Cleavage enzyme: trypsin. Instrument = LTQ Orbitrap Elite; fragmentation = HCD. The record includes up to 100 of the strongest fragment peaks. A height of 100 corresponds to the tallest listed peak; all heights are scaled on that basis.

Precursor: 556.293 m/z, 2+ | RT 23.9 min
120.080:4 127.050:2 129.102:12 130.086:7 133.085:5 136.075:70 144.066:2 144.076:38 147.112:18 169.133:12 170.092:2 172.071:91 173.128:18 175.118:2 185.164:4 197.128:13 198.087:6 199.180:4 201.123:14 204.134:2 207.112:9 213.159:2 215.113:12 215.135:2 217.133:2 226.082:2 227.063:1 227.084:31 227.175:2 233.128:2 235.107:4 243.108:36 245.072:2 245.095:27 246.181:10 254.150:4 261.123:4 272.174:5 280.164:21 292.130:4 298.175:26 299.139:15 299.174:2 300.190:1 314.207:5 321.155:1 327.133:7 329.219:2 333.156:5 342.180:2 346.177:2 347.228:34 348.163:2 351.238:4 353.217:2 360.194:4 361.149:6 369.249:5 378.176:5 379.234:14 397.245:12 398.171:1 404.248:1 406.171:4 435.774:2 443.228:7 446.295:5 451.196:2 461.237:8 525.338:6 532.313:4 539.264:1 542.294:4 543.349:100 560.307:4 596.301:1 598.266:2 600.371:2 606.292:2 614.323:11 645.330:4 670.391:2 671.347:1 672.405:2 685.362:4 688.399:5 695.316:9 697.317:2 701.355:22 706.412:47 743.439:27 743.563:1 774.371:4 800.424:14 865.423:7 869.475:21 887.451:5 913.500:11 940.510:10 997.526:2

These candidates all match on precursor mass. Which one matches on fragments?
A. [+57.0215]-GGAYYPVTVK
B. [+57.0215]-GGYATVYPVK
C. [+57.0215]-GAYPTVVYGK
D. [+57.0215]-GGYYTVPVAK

Which one? A, [+57.0215]-GGAYYPVTVK. The number of matched b and y ions is 12 for A, 8 for B, 3 for C and 4 for D.

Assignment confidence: strong, 90%
Fragment matches: 543.349 [y5], 172.071 [b2], 136.075 [imm. Y], 706.412 [y6], 144.076 [a2], 243.108 [b3], 347.228 [y3], 298.175 [PVT internal], 869.475 [y7], 280.164 [PVT-H2O internal], 147.112 [y1], 173.128 [VT-CO internal], 299.139 [YY-CO internal], 201.123 [VT internal], 197.128 [PV internal], 397.245 [PVTV internal], 215.113 [a3], 169.133 [PV-CO internal], 129.102 [y1-H2O], 940.510 [y8], 246.181 [y2], 207.112 [AY-CO internal], 461.237 [YPVT internal], 327.133 [YY internal], 130.086 [y1-NH3], 525.338 [y5-H2O], 378.176 [a4], 688.399 [y6-H2O], 446.295 [y4], 235.107 [AY internal], 406.171 [b4], 360.194 [YPV internal], 261.123 [YP internal], 292.130 [GAY internal], 329.219 [y3-H2O], 233.128 [YP-CO internal], 997.526 [y9], 300.190 [VTV internal], 398.171 [AYY internal]